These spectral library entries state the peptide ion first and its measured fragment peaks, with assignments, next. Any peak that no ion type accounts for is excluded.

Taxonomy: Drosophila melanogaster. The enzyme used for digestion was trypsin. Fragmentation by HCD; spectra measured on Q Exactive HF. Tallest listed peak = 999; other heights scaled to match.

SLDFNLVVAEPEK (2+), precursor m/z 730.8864
	peak 173.1283 / 999 a2
	peak 373.2088 / 919 y3
	peak 120.0811 / 633 F immonium
	peak 201.1235 / 480 b2
	peak 672.3538 / 456 y6
	peak 316.1502 / 435 b3
	peak 129.1028 / 363 y1-H2O
	peak 771.4251 / 329 y7
	peak 147.1125 / 217 y1
	peak 573.2849 / 168 y5
	peak 262.1180 / 164 int. FN
	peak 227.1029 / 147 int. EP
	peak 884.5015 / 137 y8
	peak 484.2406 / 130 y4-H2O
	peak 377.1480 / 127 int. DFN
	peak 1260.6548 / 124 y11
	peak 998.5538 / 123 y9
	peak 171.1124 / 122 int. VA
Probability: 0.99

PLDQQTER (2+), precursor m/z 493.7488
	peak 70.0659 / 999 P immonium
	peak 183.1494 / 559 a2
	peak 776.3533 / 427 y6
	peak 175.1193 / 228 y1
	peak 889.4374 / 194 y7
	peak 661.3238 / 192 y5
	peak 86.0971 / 176 L/I immonium
	peak 211.1443 / 84 b2
	peak 326.1717 / 42 b3
	peak 405.2138 / 39 y3
	peak 644.3021 / 38 y5-NH3
	peak 533.2672 / 36 y4
	peak 759.3245 / 24 y6-NH3
Probability: 0.99

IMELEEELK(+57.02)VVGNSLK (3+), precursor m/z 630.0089
	peak 217.1371 / 999 a2
	peak 716.4296 / 373 y7
	peak 518.2954 / 365 y5
	peak 617.3641 / 337 y6
	peak 901.5516 / 297 y8
	peak 215.1390 / 290 int. EL-CO
	peak 245.1319 / 272 b2
	peak 757.9193 / 266 y13^2+
	peak 822.4391 / 237 y14^2+
	peak 261.0906 / 218 int. ME
	peak 259.0914 / 194 int. EE
	peak 1014.6269 / 164 y9
	peak 374.1750 / 161 b3
	peak 147.1132 / 160 y1
	peak 813.4413 / 157 y14-H2O^2+
	peak 243.1344 / 153 int. EL
	peak 701.3819 / 147 y12^2+
	peak 1143.6688 / 143 y10
	peak 130.0867 / 130 y1-NH3
	peak 372.1773 / 111 int. ELE
	peak 1272.7280 / 107 y11
	peak 233.0963 / 93 int. ME-CO
	peak 388.1327 / 92 int. EEE
	peak 241.0835 / 56 int. EE-H2O
	peak 225.1240 / 56 int. EL-H2O
	peak 260.1973 / 51 y2
	peak 347.2284 / 51 y3
	peak 1401.7581 / 50 y12
	peak 692.3798 / 49 y12-H2O^2+
Probability: 0.90

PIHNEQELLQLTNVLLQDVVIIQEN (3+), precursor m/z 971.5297
	peak 1074.5582 / 999 b9
	peak 244.0932 / 904 y2-H2O
	peak 815.4344 / 852 b14^2+
	peak 242.1505 / 764 int. LQ
	peak 961.4741 / 662 b8
	peak 372.1516 / 602 y3-H2O
	peak 1202.6249 / 543 b10
	peak 848.3901 / 456 b7
	peak 390.1614 / 390 y3
	peak 258.1084 / 356 int. EQ
	peak 601.8114 / 325 b10^2+
	peak 1315.6904 / 273 b11
	peak 262.1024 / 271 y2
	peak 1050.0634 / 263 b18^2+
	peak 765.8956 / 254 b13^2+
	peak 355.2339 / 254 int. LLQ
	peak 373.1364 / 246 y3-NH3
	peak 428.2502 / 244 int. LTNV
	peak 314.1714 / 234 int. DVV
	peak 1416.7343 / 223 b12
	peak 481.2415 / 221 b8^2+
	peak 757.3853 / 221 b13-NH3^2+
	peak 719.3474 / 206 b6
	peak 371.1933 / 140 int. QEL
	peak 427.2568 / 126 int. DVVI
	peak 1742.9445 / 121 b15
	peak 215.1392 / 117 int. LT
	peak 240.0975 / 117 int. EQ-H2O
	peak 357.1782 / 116 int. LQD
	peak 700.3674 / 114 b12-NH3^2+
Probability: 0.99

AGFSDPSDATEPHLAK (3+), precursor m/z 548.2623
	peak 120.0811 / 999 F immonium
	peak 565.3476 / 311 y5
	peak 583.2992 / 238 y11^2+
	peak 795.4391 / 141 y7
	peak 1068.5321 / 140 y10
	peak 981.5033 / 120 y9
	peak 300.1194 / 113 int. SDP
	peak 866.4802 / 102 y8
	peak 185.0922 / 96 int. PS
	peak 129.1025 / 94 y1-H2O
	peak 147.1132 / 92 y1
	peak 235.1183 / 82 int. PH
	peak 1165.5837 / 71 y11
	peak 574.2922 / 66 y11-H2O^2+
	peak 130.0865 / 62 y1-NH3
	peak 276.1350 / 61 b3
	peak 331.2344 / 61 y3
	peak 218.1503 / 60 y2
	peak 157.0973 / 57 int. PS-CO
	peak 694.3909 / 56 y6
	peak 371.1568 / 53 int. PSDA
Probability: 0.99

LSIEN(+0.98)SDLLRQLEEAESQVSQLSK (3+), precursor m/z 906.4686
	peak 562.3217 / 999 y5
	peak 876.4800 / 988 y8
	peak 1202.6077 / 966 y21^2+
	peak 201.1240 / 807 b2
	peak 296.1962 / 651 b3-H2O
	peak 234.1438 / 630 y2
	peak 1138.0725 / 624 y20^2+
	peak 216.0975 / 623 int. SQ
	peak 1076.5576 / 577 y10
	peak 1205.5990 / 572 y11
	peak 661.3792 / 521 y6
	peak 1005.5180 / 462 y9
	peak 1080.5588 / 454 y19^2+
	peak 1303.1420 / 410 y23^2+ 13C
	peak 979.5253 / 395 y17^2+
	peak 1270.6394 / 390 b11
	peak 347.2272 / 240 y3
	peak 243.1333 / 234 int. IE
	peak 1193.5918 / 231 y21-H2O^2+
	peak 1142.5948 / 227 b10
	peak 1113.5302 / 220 b20-NH3^2+
	peak 1302.6409 / 218 y23^2+
	peak 866.4517 / 203 y15^2+
Probability: 0.99